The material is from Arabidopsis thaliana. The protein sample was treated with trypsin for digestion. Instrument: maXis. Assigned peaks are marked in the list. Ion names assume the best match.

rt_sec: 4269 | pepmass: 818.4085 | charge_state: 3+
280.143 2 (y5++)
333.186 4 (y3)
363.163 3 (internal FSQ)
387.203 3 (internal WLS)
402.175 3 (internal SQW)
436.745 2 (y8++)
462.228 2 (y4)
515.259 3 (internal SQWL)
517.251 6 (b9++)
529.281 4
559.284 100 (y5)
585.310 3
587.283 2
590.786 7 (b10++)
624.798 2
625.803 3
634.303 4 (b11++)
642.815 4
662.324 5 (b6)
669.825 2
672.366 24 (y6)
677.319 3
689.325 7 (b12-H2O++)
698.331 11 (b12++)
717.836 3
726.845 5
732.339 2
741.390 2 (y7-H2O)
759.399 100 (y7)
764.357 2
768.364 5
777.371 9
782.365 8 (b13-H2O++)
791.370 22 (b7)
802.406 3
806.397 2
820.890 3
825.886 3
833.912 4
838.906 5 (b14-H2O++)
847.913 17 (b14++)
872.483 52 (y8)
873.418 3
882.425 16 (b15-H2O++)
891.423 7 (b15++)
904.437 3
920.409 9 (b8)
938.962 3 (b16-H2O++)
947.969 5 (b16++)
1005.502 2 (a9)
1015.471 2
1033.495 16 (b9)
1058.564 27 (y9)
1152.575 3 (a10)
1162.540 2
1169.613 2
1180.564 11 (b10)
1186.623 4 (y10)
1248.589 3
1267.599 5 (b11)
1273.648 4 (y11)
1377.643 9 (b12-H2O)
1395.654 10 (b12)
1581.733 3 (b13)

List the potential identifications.
  ENPHIAEELFSQWLSLPETGR, 99%

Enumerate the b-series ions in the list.
b6, b7, b8, b9, b10, b11, b12, b13, b14, b15 and b16.

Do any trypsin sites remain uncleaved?
None present.

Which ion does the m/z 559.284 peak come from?
m/z 559.284 is assigned as y5, that is, the last 5 residues (PETGR), charge 1+.

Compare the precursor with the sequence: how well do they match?
By calculation the m/z is 818.4080, which means an error of +0.6 ppm.